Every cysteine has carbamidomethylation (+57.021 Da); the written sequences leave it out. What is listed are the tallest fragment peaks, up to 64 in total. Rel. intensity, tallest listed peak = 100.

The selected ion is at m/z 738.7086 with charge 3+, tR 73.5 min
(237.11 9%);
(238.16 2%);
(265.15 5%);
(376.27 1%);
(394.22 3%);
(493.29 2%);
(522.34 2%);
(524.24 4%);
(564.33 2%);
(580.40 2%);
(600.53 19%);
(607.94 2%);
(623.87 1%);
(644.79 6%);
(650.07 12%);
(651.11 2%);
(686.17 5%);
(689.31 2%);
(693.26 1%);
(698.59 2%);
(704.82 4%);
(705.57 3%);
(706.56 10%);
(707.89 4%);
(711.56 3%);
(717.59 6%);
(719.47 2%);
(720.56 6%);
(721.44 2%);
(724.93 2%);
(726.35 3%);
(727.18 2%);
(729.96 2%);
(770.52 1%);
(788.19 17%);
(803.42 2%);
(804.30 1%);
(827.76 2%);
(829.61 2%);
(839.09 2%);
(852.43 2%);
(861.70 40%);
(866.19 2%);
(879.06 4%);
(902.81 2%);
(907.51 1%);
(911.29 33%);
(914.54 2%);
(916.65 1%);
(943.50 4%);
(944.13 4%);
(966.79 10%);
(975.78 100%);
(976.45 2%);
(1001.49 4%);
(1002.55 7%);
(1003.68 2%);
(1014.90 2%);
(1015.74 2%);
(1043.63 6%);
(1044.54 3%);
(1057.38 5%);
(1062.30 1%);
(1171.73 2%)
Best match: TYEVM[Oxidation]YIVRPNIEEDAKK
Reliability: confident, 99%
Other contenders: nothing close
Modifications: oxidation on M5
Theoretical neutral mass: 2213.1038 Da
Matched intensity: 68%
Cleavages seen: 10 of 17
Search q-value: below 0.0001
Observed mass: 2213.104 Da
Stretches of unproven order: P10-I12, E13-K18
Marked peaks: 975.78 [y(16)++], 861.70 [y(14)++], 911.29 [y(15)++], 600.53 [y(10)++], 788.19 [y(13)++], 650.07 [y(11)++], 706.56 [y(12)++], 966.79 [y(16)-H2O++], 237.11 [a(2)+], 1043.63 [y(9)+], 265.15 [b(2)+], 1057.38 [y(17)++], 394.22 [b(3)+], 1044.54 [y(9)+ isotope], 719.47 [y(6)+]

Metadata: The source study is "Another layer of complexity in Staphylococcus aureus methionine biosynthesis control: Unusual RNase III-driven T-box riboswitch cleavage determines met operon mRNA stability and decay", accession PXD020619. The sample is from Staphylococcus aureus subsp. aureus str. Newman. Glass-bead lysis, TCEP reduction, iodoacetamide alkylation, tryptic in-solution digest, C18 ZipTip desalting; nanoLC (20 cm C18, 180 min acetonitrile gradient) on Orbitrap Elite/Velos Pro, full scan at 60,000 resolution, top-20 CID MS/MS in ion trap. The protein sample was treated with trypsin for digestion. The data were collected using CID fragmentation. MS2 resolution: low (0.5 m/z tolerance).